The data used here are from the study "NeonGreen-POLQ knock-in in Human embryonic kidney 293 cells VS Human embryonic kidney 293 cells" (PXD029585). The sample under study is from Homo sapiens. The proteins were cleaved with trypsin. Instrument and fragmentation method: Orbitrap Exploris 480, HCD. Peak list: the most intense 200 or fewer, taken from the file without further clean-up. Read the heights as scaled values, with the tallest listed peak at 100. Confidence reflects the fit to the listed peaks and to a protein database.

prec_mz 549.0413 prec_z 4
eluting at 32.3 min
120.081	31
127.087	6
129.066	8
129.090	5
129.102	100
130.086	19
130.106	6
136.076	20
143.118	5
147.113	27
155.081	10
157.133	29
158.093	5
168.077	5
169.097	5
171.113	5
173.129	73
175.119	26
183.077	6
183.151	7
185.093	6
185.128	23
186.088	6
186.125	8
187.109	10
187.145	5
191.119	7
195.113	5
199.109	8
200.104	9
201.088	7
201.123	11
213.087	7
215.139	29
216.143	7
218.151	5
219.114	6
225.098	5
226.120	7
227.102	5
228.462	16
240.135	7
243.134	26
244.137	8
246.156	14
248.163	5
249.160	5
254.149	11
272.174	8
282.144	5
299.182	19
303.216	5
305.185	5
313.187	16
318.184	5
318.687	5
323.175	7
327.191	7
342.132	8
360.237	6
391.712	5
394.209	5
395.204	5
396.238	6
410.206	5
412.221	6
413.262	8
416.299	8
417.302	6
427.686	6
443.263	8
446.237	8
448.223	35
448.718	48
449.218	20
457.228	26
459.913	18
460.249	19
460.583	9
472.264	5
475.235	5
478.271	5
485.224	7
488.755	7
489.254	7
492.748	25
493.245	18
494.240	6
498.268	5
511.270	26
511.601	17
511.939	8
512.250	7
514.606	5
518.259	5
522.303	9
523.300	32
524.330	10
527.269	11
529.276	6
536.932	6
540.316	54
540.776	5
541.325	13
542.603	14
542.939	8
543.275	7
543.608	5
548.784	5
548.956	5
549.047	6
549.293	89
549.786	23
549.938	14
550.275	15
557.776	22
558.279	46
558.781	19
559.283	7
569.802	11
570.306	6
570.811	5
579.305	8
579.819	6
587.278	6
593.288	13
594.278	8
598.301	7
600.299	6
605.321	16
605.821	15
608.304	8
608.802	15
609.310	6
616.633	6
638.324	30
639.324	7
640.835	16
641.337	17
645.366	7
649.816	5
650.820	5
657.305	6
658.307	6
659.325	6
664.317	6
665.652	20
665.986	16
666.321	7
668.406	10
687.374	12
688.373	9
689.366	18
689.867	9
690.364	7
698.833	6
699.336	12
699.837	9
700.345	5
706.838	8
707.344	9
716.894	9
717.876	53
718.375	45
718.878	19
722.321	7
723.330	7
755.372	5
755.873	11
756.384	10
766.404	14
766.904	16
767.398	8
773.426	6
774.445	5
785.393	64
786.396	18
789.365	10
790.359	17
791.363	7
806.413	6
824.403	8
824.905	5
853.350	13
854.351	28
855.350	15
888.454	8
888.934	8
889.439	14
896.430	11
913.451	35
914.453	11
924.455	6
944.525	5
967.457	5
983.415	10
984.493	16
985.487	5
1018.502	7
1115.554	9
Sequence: RAAPKEEAEAMNNLKPPQAK (fairly high)
Chemical formula: C93H157N29O30S
Theoretical neutral mass: 2192.1372 Da
Precursor mass error: -0.5 ppm
Share of listed intensity explained: 13%
From protein: Ashwin (C2orf49, Q9BVC5)
Position in protein: 204-223
Species: Homo sapiens
Neutral mass: 2192.136 Da
Residues whose order the peaks leave open: R1-A3, A8-A10, M11-N12, P17-Q18
Interpreted peaks:
  147.113 y_1
  218.151 y_2
  443.263 y_4
  540.316 y_5
  668.406 y_6
  299.182 b_3
  396.238 b_4
  524.330 b_5
  327.191 b_6++
  391.712 b_7++
  527.269 b_10++
  649.816 b_12++
  706.838 b_13++
  129.102 y_1-H2O
  130.086 y_1-NH3
  201.123 y_2-NH3
  318.184 b_6-H2O++
  518.259 b_10-H2O++
  130.106 y_1-H2O isotope
  541.325 y_5 isotope
  707.344 b_13++ isotope